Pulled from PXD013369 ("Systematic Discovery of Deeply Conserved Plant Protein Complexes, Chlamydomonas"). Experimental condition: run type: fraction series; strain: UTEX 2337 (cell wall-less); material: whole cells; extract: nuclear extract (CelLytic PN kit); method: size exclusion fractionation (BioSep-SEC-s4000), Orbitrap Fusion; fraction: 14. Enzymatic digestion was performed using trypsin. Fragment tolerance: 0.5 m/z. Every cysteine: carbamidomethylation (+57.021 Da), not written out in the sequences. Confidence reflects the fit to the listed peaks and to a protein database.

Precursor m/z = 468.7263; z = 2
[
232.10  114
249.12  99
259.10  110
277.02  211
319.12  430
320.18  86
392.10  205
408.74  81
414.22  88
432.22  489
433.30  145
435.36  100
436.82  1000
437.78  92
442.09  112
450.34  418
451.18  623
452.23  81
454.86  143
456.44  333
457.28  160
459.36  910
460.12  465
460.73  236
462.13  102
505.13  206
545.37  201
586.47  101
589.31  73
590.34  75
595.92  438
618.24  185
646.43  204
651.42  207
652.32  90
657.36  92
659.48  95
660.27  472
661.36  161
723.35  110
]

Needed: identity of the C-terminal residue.
Arginine (R)

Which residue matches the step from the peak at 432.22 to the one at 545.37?
Between the peaks lies a gap of 113.15, matching leucine or isoleucine (L/I), for which the residue mass is 113.08.

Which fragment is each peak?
{"232.10": "y(2)", "249.12": "a(2)", "259.10": "b(2)-H2O", "277.02": "b(2)", "319.12": "y(3)", "392.10": "b(3)", "414.22": "y(4)-H2O", "432.22": "y(4)", "433.30": "y(4) M+1", "459.36": "p-H2O++", "505.13": "b(4)", "545.37": "y(5)", "590.34": "a(5)", "618.24": "b(5)", "660.27": "y(6)", "661.36": "y(6) M+1"}

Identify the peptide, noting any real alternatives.
* M(ox)EDLLSGR, 0.99

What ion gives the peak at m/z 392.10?
The ion observed at m/z 392.10 is b(3). It represents the first 3 residues (MED), charge 1+.